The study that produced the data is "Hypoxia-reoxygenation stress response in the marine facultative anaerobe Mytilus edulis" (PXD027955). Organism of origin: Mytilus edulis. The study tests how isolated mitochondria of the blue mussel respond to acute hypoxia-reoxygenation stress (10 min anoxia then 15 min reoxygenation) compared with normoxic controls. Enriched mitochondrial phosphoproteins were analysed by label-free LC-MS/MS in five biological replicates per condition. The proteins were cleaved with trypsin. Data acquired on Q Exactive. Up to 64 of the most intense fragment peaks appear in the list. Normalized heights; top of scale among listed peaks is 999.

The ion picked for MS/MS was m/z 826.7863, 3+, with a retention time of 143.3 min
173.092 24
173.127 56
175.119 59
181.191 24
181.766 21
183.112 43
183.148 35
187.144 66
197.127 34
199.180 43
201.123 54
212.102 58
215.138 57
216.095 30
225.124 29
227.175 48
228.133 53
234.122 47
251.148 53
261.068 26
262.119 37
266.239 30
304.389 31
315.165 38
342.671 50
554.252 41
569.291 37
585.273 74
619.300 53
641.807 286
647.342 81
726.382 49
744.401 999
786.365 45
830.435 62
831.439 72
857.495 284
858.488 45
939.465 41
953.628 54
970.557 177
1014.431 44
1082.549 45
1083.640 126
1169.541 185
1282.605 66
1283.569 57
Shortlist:
1) LHFETTGDGPNIILLLPGALGSSR [90%]
Modified residues: none; Molecular formula: C111H180N30O34; Matched intensity: 68%; Source protein: BPHL (MEDL_25246, A0A8S3RQD6); Precursor neutral mass: 2477.337 Da
Labelled peaks:
y1+ 175.119
y7+ 647.342
y8+ 744.401
y9+ 857.495
y10+ 970.557
y11+ 1083.640
b2+ 251.148
b7+ 786.365
b11+ 1169.541
b11++ 585.273
b12+ 1282.605
b12++ 641.807
y8-H2O+ 726.382
internal II-CO 199.180
internal PN 212.102
internal II 227.175
internal NI 228.133